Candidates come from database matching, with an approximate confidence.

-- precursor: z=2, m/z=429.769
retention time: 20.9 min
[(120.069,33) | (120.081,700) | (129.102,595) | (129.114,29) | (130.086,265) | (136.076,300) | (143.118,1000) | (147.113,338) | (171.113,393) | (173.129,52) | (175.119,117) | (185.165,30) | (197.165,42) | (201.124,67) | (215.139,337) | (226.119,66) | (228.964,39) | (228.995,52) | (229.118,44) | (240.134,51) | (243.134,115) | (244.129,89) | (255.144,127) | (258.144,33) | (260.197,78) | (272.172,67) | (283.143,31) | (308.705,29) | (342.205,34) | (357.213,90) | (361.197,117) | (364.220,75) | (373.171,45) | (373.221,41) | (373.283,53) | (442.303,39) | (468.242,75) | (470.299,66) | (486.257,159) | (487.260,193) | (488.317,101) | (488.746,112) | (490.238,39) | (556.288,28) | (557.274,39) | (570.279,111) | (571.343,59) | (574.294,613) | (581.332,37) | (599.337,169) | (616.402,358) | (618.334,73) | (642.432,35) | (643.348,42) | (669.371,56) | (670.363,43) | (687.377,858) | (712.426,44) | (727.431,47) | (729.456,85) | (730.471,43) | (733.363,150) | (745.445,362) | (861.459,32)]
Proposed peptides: {"LEKDIIK": "99%"}
Intensity explained: 36%
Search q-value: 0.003
Observed mass: 857.523 Da
Peaks accounted for: 147.113 y1, 260.197 y2, 373.283 y3, 616.402 y5, 308.705 y5^2, 745.445 y6, 373.221 y6^2, 243.134 b2, 486.257 b4, 599.337 b5, 712.426 b6, 129.102 y1-H2O, 130.086 y1-NH3, 470.299 y4-H2O, 727.431 y6-H2O, 364.220 y6-H2O^2, 468.242 b4-H2O, 581.332 b5-H2O, 215.139 a2, 571.343 a5, 342.205 internal DII, 357.213 internal KDI, 373.171 internal EKD

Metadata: Sample conditions: organism: Metallosphaera javensis and Candidatus Micrarchaeota ARM-1; material: whole cells; treatment: co-culture with symbiont ARM-1. enzyme=trypsin. Acquisition details: instrument Orbitrap Exploris 480, fragmentation HCD.